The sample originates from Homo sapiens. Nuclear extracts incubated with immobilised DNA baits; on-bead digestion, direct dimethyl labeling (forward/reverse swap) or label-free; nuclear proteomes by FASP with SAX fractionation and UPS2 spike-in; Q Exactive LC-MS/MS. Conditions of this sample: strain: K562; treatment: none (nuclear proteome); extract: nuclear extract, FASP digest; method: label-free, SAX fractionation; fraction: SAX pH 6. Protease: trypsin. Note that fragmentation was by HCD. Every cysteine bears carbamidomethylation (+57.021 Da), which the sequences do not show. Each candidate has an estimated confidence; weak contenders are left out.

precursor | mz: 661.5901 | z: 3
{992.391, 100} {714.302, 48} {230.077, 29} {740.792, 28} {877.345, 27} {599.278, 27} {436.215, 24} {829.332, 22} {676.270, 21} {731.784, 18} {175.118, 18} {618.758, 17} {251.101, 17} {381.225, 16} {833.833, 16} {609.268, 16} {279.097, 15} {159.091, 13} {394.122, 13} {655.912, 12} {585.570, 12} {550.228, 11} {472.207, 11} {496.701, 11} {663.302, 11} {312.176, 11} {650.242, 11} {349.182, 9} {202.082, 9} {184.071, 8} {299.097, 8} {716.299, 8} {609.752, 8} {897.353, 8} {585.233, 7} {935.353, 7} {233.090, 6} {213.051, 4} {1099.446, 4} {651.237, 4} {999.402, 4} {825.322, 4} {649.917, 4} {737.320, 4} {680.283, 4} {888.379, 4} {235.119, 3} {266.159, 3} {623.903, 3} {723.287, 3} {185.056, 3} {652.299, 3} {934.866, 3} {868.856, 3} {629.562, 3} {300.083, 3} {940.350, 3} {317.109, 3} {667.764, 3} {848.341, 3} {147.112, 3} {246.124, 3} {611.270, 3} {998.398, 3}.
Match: NDSWEN[Deamidated]HTTCQHCHR - 65%; NDSWEDHTTCQHCHR - 35%
Another sequence also explains some of the peaks.
Observed mass: 1981.748 Da
Ions assigned, assuming the first: 175.12 is y(1), 312.18 is y(2), 472.21 is y(3), 609.27 is y(4), 737.32 is y(5), 897.35 is y(6), 998.40 is y(7), 1099.45 is y(8), 550.23 is y(8)²⁺, 618.76 is y(9)²⁺, 676.27 is y(10)²⁺, 740.79 is y(11)²⁺, 833.83 is y(12)²⁺, 877.35 is y(13)²⁺, 585.23 is y(13)³⁺, 934.87 is y(14)²⁺, 230.08 is b(2), 317.11 is b(3), 609.75 is y(9)-H2O²⁺, 667.76 is y(10)-NH3²⁺, 731.78 is y(11)-H2O²⁺, 825.32 is y(12)-NH3²⁺, 213.05 is b(2)-NH3, 299.10 is b(3)-H2O, 300.08 is b(3)-NH3, 202.08 is a(2), 655.91 is parent-NH3³⁺, 159.09 is imm. W, 585.57 is y(13)³⁺ 13C